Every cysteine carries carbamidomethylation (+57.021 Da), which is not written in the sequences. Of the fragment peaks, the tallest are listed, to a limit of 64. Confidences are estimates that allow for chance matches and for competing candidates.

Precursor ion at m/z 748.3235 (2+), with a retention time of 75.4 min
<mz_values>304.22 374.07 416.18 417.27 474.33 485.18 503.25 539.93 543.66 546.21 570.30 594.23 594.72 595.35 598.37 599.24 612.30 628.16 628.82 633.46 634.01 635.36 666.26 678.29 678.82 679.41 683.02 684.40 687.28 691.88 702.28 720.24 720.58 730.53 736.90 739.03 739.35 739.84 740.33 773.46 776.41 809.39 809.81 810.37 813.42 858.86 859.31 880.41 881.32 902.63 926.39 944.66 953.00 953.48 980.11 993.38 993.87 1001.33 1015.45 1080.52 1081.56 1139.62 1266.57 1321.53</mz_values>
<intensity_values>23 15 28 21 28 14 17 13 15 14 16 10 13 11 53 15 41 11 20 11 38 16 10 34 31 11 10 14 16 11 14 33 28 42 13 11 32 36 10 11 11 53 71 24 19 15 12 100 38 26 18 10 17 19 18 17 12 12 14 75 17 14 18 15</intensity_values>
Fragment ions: y2+ +ER = 304.22; y3+ +I = 417.27; y4+ +E = 546.21; y5+ +S = 633.46; y6+ +S = 720.24; y7+ +C = 880.41; y8+ +I = 993.38; y9+ +S = 1080.52; y10+ +W = 1266.57; y10++ = 634.01; b3+ +NDW = 416.18; b4+ +S = 503.25; b6+ +IC = 776.41; b11+ = 1321.53; b4-H2O+ = 485.18; b5-H2O+ = 598.37; parent-H2O++ = 739.35; y7+ isotope = 881.32; y9+ isotope = 1081.56
Assignment: NDWSICSSEIER
Match confidence: 0.99
Modifications: only the fixed ones | Molecular formula: C61H94N18O24S | Precursor error: -5.7 ppm | Intensity explained: 39% | Protein: Uncharacterized protein (AB1Y20_006439, A0AB34IY52) | Measured neutral mass: 1494.632 Da | Residues the ladder does not order: N1-D2

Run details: Taxon: Prymnesium parvum. Sample details: strain: 12B1; material: lyophilized cell pellet; extract: tryptic peptides (urea/SDS lysate). Peptides were produced with trypsin as the protease. Fragmentation was carried out by CID, with Orbitrap Fusion as the instrument. Fragment m/z values are accurate only to about 0.5.